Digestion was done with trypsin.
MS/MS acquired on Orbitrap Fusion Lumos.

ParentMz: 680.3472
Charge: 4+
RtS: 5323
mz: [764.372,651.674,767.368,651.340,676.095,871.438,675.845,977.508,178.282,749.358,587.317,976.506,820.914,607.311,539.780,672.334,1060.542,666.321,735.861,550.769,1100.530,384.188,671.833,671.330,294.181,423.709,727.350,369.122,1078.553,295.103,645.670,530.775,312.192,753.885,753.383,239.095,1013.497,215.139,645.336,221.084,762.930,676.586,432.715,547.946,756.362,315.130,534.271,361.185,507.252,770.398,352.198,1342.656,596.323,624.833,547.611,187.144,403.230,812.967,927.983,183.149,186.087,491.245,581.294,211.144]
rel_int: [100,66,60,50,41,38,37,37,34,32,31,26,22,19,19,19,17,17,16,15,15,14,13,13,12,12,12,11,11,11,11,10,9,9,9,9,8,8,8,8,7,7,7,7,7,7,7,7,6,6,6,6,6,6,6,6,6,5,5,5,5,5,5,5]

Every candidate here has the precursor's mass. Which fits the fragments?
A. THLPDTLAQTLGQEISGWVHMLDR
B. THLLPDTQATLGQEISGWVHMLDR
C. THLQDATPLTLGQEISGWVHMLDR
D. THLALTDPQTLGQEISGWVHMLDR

C fits best. Matched b and y fragment ions: 24 for A, 24 for B, 31 for C and 24 for D.

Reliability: 98%
What each peak is:
y13++ 764.372
y17+++ iso1 651.674
b7 767.368
y17+++ 651.340
prec-NH3++++ 676.095
y15++ 871.438
prec-H2O++++ 675.845
b9 977.508
b7-H2O 749.358
b11-H2O++ 587.317
y17++ 976.506
y14++ 820.914
y10++ 607.311
b10++ 539.780
y11++ iso1 672.334
b10-H2O 1060.542
b6 666.321
y12++ 735.861
y9++ 550.769
y9 1100.530
b7++ 384.188
y11++ 671.833
y5 671.330
int TPL-H2O 294.181
b8-H2O++ 423.709
y12-NH3++ 727.350
b10 1078.553
b10-H2O++ 530.775
int TPL 312.192
b14++ iso1 753.885
b14++ 753.383
y8 1013.497
int LT 215.139
b8++ 432.715
y14+++ iso1 547.946
int QDA 315.130
y4 534.271
y8++ 507.252
y6 770.398
b3 352.198
y11 1342.656
b11++ 596.323
b12++ 624.833
y14+++ 547.611
int LT-CO 187.144
y3 403.230
y16++ 927.983
int PL-CO 183.149
int GQ 186.087
y15+++ 581.294
int PL 211.144